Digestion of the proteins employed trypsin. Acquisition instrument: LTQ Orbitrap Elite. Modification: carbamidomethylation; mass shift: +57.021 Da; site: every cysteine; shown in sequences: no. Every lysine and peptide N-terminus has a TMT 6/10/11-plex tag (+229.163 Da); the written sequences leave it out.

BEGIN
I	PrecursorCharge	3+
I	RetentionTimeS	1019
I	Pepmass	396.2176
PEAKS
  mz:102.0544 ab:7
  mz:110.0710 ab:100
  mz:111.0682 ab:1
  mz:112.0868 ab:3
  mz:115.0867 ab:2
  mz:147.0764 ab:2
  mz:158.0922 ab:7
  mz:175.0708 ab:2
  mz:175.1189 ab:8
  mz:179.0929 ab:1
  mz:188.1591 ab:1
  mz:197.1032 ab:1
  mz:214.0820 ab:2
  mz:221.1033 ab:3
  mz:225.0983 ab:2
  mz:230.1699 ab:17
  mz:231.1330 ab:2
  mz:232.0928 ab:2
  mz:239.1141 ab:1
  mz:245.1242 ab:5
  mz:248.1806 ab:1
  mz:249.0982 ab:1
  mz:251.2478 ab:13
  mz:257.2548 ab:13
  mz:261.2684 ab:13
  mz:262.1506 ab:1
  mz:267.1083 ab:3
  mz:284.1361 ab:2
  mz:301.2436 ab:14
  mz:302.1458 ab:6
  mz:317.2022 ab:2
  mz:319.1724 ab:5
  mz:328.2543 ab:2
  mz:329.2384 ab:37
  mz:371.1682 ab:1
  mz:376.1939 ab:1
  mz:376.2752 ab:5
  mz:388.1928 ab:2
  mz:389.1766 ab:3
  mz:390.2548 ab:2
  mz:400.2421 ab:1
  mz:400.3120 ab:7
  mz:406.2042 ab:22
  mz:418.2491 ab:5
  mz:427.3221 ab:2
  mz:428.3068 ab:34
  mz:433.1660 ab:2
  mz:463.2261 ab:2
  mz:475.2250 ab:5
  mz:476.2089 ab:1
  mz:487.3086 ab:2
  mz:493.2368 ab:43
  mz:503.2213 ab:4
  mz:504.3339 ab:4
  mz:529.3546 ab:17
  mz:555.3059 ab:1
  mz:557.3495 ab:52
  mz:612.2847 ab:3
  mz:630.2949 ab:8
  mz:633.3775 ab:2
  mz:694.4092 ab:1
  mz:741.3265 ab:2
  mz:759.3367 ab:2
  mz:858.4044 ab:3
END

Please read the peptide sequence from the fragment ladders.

The precursor at m/z 396.2176, charge 3+, has a neutral mass of 1185.631 Da.

y ladder as read from the C-terminus, with water plus a proton (19.018) as the base:
y1 175.1189: +156.1011 = R
y2 262.1506: +87.0317 = S
y3 319.1724: +57.0218 = G
y4 406.2042: +87.0318 = S
y5 493.2368: +87.0326 = S
y6 630.2949: +137.0581 = H
y7 759.3367: +129.0418 = E
y8 858.4044: +99.0677 = V
What is left from the last y ion to MH+: 328.23 = V with the terminal +229.16

b-ion ladder, read starting at the N-terminus, from a single proton (1.007):
b1 329.2384: +328.2311 = V with the terminal +229.16
b2 428.3068: +99.0684 = V
b3 557.3495: +129.0427 = E
b4 694.4092: +137.0597 = H

The peptide that matches is VVEHSSGSR, with a calculated mass of 1185.630 Da.

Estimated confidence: secure
Explained peaks: immonium E = 102.0544, immonium H = 110.0710, immonium R-NH3 = 112.0868, SS-CO internal = 147.0764, y1-NH3+ = 158.0922, SS internal = 175.0708, y1+ = 175.1189, HS-CO internal = 197.1032, SSG-H2O internal = 214.0820, HS internal = 225.0983, tag ion = 230.1699, SSG internal = 232.0928, EH-CO internal = 239.1141, y2-NH3+ = 245.1242, EH-H2O internal = 249.0982, y2+ = 262.1506, EH internal = 267.1083, a1+ = 301.2436, y3-NH3+ = 302.1458, y3+ = 319.1724, b1+ = 329.2384, y7-H2O++ = 371.1682, y4-H2O+ = 388.1928, y4-NH3+ = 389.1766, a2+ = 400.3120, y4+ = 406.2042, b2+ = 428.3068, y5-H2O+ = 475.2250, y5-NH3+ = 476.2089, y5+ = 493.2368, a3+ = 529.3546, b3+ = 557.3495, y6-H2O+ = 612.2847, y6+ = 630.2949, b4+ = 694.4092, y7-H2O+ = 741.3265, y7+ = 759.3367, y8+ = 858.4044